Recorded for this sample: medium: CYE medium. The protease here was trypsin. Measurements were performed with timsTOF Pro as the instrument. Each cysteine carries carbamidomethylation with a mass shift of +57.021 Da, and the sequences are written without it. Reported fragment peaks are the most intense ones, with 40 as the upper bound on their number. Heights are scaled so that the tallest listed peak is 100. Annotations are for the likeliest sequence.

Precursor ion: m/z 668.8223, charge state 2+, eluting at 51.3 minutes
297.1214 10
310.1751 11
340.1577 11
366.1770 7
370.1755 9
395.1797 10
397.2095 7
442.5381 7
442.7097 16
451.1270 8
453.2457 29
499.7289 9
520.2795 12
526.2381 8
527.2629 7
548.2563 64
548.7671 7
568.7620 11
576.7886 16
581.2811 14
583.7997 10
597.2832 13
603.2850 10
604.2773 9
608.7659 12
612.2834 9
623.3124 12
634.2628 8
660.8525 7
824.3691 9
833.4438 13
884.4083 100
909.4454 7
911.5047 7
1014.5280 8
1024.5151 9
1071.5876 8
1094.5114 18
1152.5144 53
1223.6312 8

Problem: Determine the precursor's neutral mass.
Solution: 1335.630 Da, found by subtracting 1.00728 from the m/z and multiplying the difference by 2.

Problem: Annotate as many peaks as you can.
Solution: y4 526.2381; y7 884.4083; y7^2+ 442.7097; y8^2+ 499.7289; y9^2+ 548.2563; y10 1152.5144; y11^2+ 612.2834; b5 453.2457; GPNP internal 366.1770

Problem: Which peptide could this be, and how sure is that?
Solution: IAGPNPNFGYMR
Est. probability: 0.90
Next best: n/a

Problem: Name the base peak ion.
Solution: m/z 884.4083 represents y7, namely the last 7 residues (PNFGYMR), charge 1+.

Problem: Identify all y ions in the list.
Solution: y4, y7, y8, y9, y10 and y11.

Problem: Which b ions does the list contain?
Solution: b5.